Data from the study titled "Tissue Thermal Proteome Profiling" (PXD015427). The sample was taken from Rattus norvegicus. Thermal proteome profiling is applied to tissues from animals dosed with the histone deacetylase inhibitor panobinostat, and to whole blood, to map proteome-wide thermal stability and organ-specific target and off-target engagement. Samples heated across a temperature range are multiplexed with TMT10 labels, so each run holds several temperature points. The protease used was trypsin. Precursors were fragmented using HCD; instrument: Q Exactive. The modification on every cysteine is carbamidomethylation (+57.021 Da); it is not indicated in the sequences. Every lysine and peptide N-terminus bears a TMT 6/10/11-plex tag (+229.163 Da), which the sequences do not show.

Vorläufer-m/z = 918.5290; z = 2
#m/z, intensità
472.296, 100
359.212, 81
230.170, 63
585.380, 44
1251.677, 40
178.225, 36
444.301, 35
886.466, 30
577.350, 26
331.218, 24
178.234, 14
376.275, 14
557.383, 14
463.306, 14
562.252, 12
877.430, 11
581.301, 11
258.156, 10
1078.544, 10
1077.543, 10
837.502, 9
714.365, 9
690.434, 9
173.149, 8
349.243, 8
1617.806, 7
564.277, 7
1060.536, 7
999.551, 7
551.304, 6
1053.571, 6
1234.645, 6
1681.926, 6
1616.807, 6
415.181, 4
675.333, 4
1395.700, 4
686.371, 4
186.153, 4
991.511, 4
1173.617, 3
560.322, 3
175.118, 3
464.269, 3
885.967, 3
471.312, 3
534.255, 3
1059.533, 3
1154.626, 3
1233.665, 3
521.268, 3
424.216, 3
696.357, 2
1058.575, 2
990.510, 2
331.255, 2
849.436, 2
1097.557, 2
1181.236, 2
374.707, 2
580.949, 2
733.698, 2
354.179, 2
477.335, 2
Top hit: EIIPTSEFINSK [0.99]
Monoisotopic mass: 1835.0446 Da; Taxon: Rattus norvegicus; Precursor neutral mass: 1835.043 Da; Residues the ladder does not order: S6-E7
Peak labels: 376.28: y1 | 463.31: y2 | 577.35: y3 | 690.43: y4 | 837.50: y5 | 1053.57: y7 | 1154.63: y8 | 1251.68: y9 | 359.21: b1 | 472.30: b2 | 585.38: b3 | 999.55: b7 | 560.32: y3-NH3 | 1233.67: y9-H2O | 1234.65: y9-NH3 | 331.22: a1 | 444.30: a2 | 557.38: a3 | 415.18: int PTSE | 562.25: int PTSEF | 675.33: int PTSEFI | 230.17: intact tag